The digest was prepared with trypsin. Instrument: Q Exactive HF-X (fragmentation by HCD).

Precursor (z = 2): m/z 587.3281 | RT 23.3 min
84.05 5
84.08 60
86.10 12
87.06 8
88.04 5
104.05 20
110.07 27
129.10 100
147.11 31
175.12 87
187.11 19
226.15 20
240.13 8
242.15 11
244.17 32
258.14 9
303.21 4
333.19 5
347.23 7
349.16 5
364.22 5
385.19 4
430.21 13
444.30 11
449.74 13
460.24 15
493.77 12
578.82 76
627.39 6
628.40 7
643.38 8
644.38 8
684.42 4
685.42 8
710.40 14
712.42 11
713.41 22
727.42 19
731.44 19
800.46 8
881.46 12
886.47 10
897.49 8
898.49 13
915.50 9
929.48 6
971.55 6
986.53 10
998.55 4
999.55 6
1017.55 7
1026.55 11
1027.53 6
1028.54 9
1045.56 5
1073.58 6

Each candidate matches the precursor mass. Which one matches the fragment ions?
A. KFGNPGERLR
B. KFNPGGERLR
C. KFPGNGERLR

A, sequence KFGNPGERLR. The counts of b and y ions that match are 10 for A, 7 for B and 7 for C.

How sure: 0.99
Interpreted peaks:
y1: 175.12
y3: 444.30
y6: 727.42
y6++: 364.22
y8: 898.49
y8++: 449.74
y9: 1045.56
b3: 333.19
b8: 886.47
b9: 999.55
y6-NH3: 710.40
y8-NH3: 881.46
y9-H2O: 1027.53
y9-NH3: 1028.54
b4-NH3: 430.21
a9: 971.55
precursor-NH3++: 578.82
imm(E-H2O): 84.05
imm(K-NH3): 84.08
imm(L/I): 86.10
imm(N): 87.06